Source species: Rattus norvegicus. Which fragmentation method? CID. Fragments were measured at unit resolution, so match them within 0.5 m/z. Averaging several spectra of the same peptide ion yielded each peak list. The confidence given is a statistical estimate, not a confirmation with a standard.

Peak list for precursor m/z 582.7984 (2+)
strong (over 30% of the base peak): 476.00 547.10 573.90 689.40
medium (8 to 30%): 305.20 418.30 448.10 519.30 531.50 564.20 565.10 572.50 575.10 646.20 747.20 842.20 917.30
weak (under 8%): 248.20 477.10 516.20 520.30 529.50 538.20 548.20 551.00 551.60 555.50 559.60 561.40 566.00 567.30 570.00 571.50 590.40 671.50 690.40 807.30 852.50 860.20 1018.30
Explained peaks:
ion	m/z
y2 +TK	248.20
y3 +G	305.20
y4 +I	418.30
y5 +T	519.30
y6 +A	590.40
y7 +V	689.40
y8 +Y	852.50
b5	476.00
b7 +VA	646.20
b8 +T	747.20
b9 +I	860.20
b10 +G	917.30
b11 +T	1018.30
b9-H2O	842.20
a5	448.10
parent-H2O(2+)	573.90
b5 isotope	477.10
y5 isotope	520.30
y7 isotope	690.40
Proposed peptides:
1) Q(pyro)SGGYVATIGTK - confident, 99%
Modified residues: cyclisation to pyroglutamate on Q1
Theoretical neutral mass: 1163.5823 Da